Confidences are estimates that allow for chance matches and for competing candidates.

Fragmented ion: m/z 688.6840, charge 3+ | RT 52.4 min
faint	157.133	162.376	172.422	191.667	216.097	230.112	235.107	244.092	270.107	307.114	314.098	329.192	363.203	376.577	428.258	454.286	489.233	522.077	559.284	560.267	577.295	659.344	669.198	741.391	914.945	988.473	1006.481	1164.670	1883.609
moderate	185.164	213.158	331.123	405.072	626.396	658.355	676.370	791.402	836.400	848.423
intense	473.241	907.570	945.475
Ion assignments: 329.192 y3 +GPR, 428.258 y4 +V, 791.402 y7 +DTF, 848.423 y8 +G, 945.475 y9 +P, 473.241 y9++, 230.112 b2 +QT, 577.295 b5 +LYA, 676.370 b6 +V, 1006.481 b9 +SQD, 489.233 b4-NH3, 559.284 b5-H2O, 560.267 b5-NH3, 658.355 b6-H2O, 988.473 b9-H2O, 216.097 int SQ, 235.107 int YA, 244.092 int QD, 270.107 int PGD, 331.123 int SQD
Proposed peptide: QTLYAVSQDLPGDTFVGPR - firm, 99%
Mods: none; Formula: C92H142N24O30; Monoisotopic mass: 2063.0324 Da; Error: -1.1 ppm; Explained intensity: 63%; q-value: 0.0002; From protein: Retinol dehydrogenase 13 (MSMEG_5430, A0R3D1); Location: 233-251; Protein's organism: Mycolicibacterium smegmatis; Precursor neutral mass: 2063.030 Da; Residues the ladder does not order: Q1-T2, L3-A5, S7-D9, D13-F15, G17-R19

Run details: Sample from Mycolicibacterium smegmatis. Conditions of this sample: material: cells; genotype: wild type (untagged); time: stationary phase (24 h); medium: Middlebrook 7H9 with 0.2% glycerol and 0.05% Tween 80; extract: anti-FLAG immunoprecipitation eluate. Digestion: trypsin. How were the spectra acquired? On Orbitrap Fusion Lumos, using HCD.